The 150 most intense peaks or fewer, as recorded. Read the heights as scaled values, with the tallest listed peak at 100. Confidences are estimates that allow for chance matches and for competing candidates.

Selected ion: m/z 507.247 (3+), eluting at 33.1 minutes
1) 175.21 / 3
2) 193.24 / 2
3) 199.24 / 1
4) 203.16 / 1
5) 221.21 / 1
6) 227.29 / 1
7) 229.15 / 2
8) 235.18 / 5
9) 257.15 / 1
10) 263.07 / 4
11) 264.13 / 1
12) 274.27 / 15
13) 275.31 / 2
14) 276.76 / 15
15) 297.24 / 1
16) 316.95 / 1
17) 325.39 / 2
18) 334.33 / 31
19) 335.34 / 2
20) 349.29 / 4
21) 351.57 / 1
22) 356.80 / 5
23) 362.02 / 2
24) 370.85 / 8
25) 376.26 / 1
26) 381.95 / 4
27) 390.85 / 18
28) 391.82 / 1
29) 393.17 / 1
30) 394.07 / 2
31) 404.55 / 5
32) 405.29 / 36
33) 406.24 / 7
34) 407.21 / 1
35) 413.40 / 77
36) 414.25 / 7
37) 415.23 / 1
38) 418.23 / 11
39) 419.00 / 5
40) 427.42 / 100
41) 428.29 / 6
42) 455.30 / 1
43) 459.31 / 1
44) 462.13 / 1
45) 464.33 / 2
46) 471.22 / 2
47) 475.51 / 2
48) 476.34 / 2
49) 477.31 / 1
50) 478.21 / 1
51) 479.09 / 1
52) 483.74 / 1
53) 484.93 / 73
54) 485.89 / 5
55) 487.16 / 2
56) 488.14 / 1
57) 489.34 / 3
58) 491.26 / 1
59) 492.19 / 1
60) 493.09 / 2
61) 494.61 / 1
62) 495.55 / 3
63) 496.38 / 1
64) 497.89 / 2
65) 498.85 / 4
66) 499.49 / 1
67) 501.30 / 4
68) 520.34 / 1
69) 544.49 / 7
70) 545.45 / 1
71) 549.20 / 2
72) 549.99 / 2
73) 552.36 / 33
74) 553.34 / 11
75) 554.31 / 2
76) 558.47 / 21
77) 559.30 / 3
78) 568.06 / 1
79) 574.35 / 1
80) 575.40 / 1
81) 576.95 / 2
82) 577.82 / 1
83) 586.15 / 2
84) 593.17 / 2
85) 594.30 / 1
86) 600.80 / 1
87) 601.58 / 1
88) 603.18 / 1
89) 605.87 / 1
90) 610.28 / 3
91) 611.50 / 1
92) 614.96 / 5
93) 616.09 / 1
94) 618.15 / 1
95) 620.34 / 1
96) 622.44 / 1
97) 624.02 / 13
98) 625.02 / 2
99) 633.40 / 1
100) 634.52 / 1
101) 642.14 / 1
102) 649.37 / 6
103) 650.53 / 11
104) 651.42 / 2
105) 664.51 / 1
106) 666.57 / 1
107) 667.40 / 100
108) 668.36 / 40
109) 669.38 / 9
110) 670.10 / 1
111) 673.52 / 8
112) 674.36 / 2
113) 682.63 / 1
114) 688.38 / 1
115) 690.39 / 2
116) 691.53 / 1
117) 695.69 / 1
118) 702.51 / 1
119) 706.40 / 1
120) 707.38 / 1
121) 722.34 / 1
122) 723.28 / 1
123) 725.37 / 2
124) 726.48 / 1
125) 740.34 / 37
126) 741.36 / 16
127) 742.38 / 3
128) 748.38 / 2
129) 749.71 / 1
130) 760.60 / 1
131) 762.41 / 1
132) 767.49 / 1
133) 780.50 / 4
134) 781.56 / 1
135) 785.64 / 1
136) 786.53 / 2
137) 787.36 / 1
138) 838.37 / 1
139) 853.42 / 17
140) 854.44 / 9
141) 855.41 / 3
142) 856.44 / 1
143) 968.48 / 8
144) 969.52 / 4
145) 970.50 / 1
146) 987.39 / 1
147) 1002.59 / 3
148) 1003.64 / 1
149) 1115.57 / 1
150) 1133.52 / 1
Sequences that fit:
1) GYKEDFIDFMVR | confident
PTMs: none
Formula: C70H102N16O20S
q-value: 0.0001
Order not fixed by the main ion series: G1-Y2, E4-F6
Annotated peaks:
667.40  y5
427.42  b7^2
484.93  b8^2
668.36  y5 iso1
740.34  b6
405.29  y3
552.36  y4
334.33  y5^2
558.47  b9^2
390.85  y6^2
853.42  b7
741.36  b6 iso1
274.27  y2
276.76  y4^2
624.02  b10^2
553.34  y4 iso1
650.53  y10^2
418.23  b7-H2O^2
854.44  b7 iso1
673.52  b11^2
370.85  b6^2
968.48  b8
406.24  y3 iso1
649.37  y5-H2O
969.52  b8 iso1
349.29  b3
780.50  y6
175.21  y1
193.24  a2
781.56  y6 iso1

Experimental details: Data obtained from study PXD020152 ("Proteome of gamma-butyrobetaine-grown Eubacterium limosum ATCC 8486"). The material is from Eubacterium limosum. The sample: strain: ATCC 8486; genome: CP019962.1; material: cells; treatment: gamma-butyrobetaine as growth substrate; dose: 50 mM; medium: defined anaerobic low salt medium. Peptides were generated by digestion with trypsin. Instrument | Orbitrap Fusion. Fragments were measured at unit resolution, so match them within 0.5 m/z.